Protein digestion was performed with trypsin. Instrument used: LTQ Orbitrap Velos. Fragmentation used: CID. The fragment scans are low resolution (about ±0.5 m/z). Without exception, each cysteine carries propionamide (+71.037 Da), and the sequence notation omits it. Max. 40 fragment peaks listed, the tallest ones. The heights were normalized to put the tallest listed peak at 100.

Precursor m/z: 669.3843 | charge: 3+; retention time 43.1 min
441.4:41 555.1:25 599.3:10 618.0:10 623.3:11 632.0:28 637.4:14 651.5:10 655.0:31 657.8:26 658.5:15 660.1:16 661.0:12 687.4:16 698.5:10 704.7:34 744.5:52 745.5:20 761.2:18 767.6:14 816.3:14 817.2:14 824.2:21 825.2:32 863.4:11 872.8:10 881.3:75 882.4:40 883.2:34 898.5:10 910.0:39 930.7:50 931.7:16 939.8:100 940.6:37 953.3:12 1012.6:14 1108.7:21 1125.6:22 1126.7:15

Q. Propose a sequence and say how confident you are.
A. KNDQIVTVGGIHGTIINVK (prob. 0.99)

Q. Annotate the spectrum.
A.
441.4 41 y8²⁺
555.1 25 n/a
599.3 10 b5
618.0 10 n/a
623.3 11 b12-NH3²⁺ or b12-H2O²⁺
632.0 28 b12²⁺
637.4 14 n/a
651.5 10 b13-H2O²⁺
655.0 31 y13²⁺
657.8 26 n/a
658.5 15 n/a
660.1 16 n/a
661.0 12 n/a
687.4 16 y6
698.5 10 b6
704.7 34 y14²⁺
744.5 52 y7
745.5 20 y7 isotope
761.2 18 y15²⁺
767.6 14 b15²⁺
816.3 14 n/a
817.2 14 n/a
824.2 21 b16²⁺
825.2 32 y16²⁺
863.4 11 n/a
872.8 10 n/a
881.3 75 b17²⁺ or y8
882.4 40 n/a
883.2 34 n/a
898.5 10 b8
910.0 39 n/a
930.7 50 b18²⁺
931.7 16 n/a
939.8 100 y18²⁺
940.6 37 n/a
953.3 12 n/a
1012.6 14 b10
1108.7 21 y11
1125.6 22 b11
1126.7 15 b11 isotope

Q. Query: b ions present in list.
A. b5, b6, b8, b10, b11, b12, b15, b16 and b18.